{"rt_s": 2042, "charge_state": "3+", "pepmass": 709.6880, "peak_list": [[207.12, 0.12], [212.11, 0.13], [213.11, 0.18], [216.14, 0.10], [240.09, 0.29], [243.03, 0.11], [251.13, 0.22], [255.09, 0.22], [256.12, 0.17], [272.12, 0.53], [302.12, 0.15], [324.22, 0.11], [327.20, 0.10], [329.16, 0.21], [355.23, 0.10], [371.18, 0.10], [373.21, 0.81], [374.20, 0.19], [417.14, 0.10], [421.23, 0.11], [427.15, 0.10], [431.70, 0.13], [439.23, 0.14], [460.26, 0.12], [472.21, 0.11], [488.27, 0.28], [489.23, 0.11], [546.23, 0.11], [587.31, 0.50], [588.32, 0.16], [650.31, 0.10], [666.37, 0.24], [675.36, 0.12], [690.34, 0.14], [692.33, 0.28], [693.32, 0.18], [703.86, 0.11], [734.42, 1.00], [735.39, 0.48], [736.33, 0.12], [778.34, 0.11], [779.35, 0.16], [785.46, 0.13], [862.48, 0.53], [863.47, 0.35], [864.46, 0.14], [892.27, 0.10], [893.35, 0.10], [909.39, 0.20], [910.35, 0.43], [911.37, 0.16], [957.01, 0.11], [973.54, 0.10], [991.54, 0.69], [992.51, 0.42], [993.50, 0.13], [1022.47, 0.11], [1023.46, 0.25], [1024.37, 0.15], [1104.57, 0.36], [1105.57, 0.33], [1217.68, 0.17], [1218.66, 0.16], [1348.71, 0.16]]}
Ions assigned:
ion	m/z
y2	272.12
y3	373.21
y4	488.27
y5	587.31
y6	734.42
y7	862.48
y7²⁺	431.70
y8	991.54
y9	1104.57
y10	1217.68
y11	1348.71
y11²⁺	675.36
b2	216.14
b7	779.35
b8	910.35
b9	1023.46
y8-H2O	973.54
b4-H2O	460.26
b6-H2O	690.34
b8-H2O	892.27
p-H2O³⁺	703.86
y3+i	374.20
y4+i	489.23
y5+i	588.32
y6+i	735.39
y7+i	863.47
b8+i	911.37
y8+i	992.51
b9+i	1024.37
y10+i	1218.66
First choice: KSFN[Deamidated]DDAMLIEKFVDTPR (prob. 75%) / none of these (prob. 25%)
Neutral mass: 2126.042 Da

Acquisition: Species sampled: Homo sapiens. Conditions of this sample: strain: HEK293A; material: cells; genotype: co-transfected NTD-RRP1B and CTD-PP1g split TurboID; treatment: biotin labeling; time: 4 h biotin labeling; extract: streptavidin affinity purification, on-bead digestion. Digestion of the proteins employed trypsin. Note that the data were acquired on LTQ Orbitrap with HCD fragmentation. Low-resolution MS/MS; allow 0.5 m/z on fragment masses.